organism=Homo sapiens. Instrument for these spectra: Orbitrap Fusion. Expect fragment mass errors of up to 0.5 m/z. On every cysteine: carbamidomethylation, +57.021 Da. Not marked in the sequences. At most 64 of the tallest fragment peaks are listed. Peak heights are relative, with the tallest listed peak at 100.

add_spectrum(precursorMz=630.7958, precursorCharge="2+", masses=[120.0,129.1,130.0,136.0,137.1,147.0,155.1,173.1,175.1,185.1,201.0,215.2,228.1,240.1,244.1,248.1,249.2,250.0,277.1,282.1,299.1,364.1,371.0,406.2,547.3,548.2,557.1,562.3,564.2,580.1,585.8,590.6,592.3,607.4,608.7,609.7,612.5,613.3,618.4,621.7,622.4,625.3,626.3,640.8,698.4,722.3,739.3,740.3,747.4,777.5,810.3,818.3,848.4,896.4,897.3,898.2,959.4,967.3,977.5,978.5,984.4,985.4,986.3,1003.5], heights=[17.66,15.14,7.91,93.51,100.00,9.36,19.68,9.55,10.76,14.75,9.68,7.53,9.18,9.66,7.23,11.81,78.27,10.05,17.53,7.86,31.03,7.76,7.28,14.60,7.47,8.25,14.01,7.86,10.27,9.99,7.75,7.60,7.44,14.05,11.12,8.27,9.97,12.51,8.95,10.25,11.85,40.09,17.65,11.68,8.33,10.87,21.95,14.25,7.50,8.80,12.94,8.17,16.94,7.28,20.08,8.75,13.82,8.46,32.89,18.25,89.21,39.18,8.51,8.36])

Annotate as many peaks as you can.
185.1 y_1 +R[Label:13C(6)15N(4)] | 299.1 y_2 +N | 625.3 y_5 +PND | 739.3 y_6 +N | 810.3 y_7 +A | 897.3 y_8 +S | 984.4 y_9 +S | 277.1 b_2 +YL | 364.1 b_3 +S | 282.1 y_2-17 | 249.2 a_2 | 621.7 precursor-18^2 | 626.3 y_5 13C | 898.2 y_8 13C | 985.4 y_9 13C

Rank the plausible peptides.
YLSSANPNDNR[Label:13C(6)15N(4)] - near certain, 99%